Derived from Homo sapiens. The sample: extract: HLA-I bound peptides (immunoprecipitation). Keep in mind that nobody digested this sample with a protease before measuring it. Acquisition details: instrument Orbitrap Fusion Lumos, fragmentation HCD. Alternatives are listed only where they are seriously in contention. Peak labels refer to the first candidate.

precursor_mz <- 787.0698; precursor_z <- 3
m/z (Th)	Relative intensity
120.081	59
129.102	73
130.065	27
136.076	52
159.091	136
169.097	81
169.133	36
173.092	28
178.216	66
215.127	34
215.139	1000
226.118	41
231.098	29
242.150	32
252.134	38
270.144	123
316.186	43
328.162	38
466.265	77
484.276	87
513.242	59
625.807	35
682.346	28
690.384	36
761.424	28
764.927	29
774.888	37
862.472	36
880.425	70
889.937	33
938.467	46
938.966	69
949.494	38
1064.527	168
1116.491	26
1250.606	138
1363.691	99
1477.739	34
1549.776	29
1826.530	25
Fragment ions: y2 +PV 215.139; y3 +T 316.186; y5 +PA 484.276; b6 690.384; b7 +A 761.424; b8 +T 862.472; b9 +S 949.494; b10 +D 1064.527; b11 +W 1250.606; b11++ 625.807; b12 +L 1363.691; b12++ 682.346; b13 +N 1477.739; b14++ +A 774.888; b17++ +NNV 938.467; y5-H2O 466.265; b16-NH3++ 880.425; internal PA 169.097; internal AT 173.092; internal TE 231.098; internal PAT-H2O 252.134; internal PAT 270.144; internal NNV 328.162; imm(F) 120.081; imm(W) 159.091; b17++ 13C 938.966
Leading candidate: KLFATEATSDWLNANNVPATPV (prob. 99%)
Formula: C106H163N27O34; Monoisotopic mass: 2358.1856 Da; Error: +0.8 ppm; Explained intensity: 82%; Bonds covered: 12 of 21; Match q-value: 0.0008; From protein: Carbamoyl-phosphate synthase [ammonia], mitochondrial (CPS1, P31327); Residues: 1387-1408; Order taken from the database: K1-E6, N15-V17, P18-A19, P21-V22